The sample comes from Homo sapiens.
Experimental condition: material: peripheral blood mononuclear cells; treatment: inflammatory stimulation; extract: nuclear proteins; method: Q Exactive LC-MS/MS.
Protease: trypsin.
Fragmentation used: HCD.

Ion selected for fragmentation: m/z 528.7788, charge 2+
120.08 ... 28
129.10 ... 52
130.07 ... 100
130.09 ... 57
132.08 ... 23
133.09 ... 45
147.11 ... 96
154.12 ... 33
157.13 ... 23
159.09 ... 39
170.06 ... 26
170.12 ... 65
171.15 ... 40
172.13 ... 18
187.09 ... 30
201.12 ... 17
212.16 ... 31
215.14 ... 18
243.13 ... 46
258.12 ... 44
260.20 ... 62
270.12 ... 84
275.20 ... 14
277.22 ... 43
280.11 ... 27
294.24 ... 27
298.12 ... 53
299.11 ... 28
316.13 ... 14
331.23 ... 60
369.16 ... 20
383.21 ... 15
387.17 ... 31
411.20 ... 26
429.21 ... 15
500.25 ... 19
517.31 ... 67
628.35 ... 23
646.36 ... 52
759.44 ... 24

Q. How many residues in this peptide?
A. Its length is 8 residues.

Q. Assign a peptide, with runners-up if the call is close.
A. (-17.03)-QWLEWAIK (confidence 99%)

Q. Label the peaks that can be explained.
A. 129.10 = y1-H2O, 130.09 = y1-NH3, 147.11 = y1, 159.09 = immonium W, 215.14 = internal LE-CO, 243.13 = internal LE, 258.12 = internal WA, 260.20 = y2, 270.12 = a2, 280.11 = b2-H2O, 298.12 = b2, 316.13 = internal EW, 331.23 = y3, 369.16 = internal EWA-H2O, 383.21 = a3, 387.17 = internal EWA, 411.20 = b3, 429.21 = internal WLE, 500.25 = internal LEWA, 517.31 = y4, 628.35 = y5-H2O, 646.36 = y5, 759.44 = y6

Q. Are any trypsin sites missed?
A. No missed cleavages.